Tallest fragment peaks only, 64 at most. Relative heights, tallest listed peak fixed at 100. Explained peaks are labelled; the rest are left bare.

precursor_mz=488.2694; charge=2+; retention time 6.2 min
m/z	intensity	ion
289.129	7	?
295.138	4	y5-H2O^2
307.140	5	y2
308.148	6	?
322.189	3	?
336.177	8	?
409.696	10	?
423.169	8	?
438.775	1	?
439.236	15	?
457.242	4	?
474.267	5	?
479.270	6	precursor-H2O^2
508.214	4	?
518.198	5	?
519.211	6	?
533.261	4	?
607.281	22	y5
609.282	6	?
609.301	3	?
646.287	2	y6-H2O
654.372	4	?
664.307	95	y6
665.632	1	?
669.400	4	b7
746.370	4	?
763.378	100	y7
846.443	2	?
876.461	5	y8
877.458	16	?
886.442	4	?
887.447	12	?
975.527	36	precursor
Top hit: VLVGGKDC(cam)K, high
Molecular formula: C41H74N12O13S; Explained intensity: 67%; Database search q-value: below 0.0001; Protein match: Glutamate synthase domain-containing protein 2 (SAMN05444388_105155, A0A1M5NX10); Taxon: Flavobacterium johnsoniae; Precursor neutral mass: 974.524 Da; Stretches of unproven order: G5-D7, C8-K9

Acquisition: In terms of species, the sample is from Flavobacterium johnsoniae. Experimental condition: medium: CYE medium. For digestion, trypsin was used. Note that the instrument was timsTOF Pro.